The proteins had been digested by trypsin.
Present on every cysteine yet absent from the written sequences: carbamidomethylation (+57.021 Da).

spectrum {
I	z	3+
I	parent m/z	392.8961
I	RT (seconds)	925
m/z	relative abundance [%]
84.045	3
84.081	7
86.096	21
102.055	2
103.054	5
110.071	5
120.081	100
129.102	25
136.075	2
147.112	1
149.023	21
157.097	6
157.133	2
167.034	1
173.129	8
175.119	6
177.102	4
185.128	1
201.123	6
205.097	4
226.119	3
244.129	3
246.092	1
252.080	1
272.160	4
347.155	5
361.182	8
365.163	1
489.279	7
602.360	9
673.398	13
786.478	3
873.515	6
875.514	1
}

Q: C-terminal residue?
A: Arginine, i.e. R.

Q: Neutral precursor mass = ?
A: 1175.666 Da, from (m/z − 1.00728) × 3.

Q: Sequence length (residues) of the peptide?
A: The peptide has 11 residues.

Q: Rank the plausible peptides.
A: FGVSLALKGER (prob. 0.99)

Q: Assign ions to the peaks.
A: F immonium (120.08), GV-CO internal (129.10), L/I immonium (86.10), y6 (673.40), y5 (602.36), SL-CO internal (173.13), y3 (361.18), y4 (489.28), K-NH3 immonium (84.08), b9 (873.52), y1 (175.12), GV internal (157.10), SL internal (201.12), SLA internal (272.16), b2 (205.10), a2 (177.10), GVS internal (244.13), GVS-H2O internal (226.12), E-H2O immonium (84.05), y7 (786.48), LA-CO internal (157.13), E immonium (102.06), LA internal (185.13)

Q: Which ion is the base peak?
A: m/z 120.081 corresponds to F immonium, i.e. the immonium ion of phenylalanine.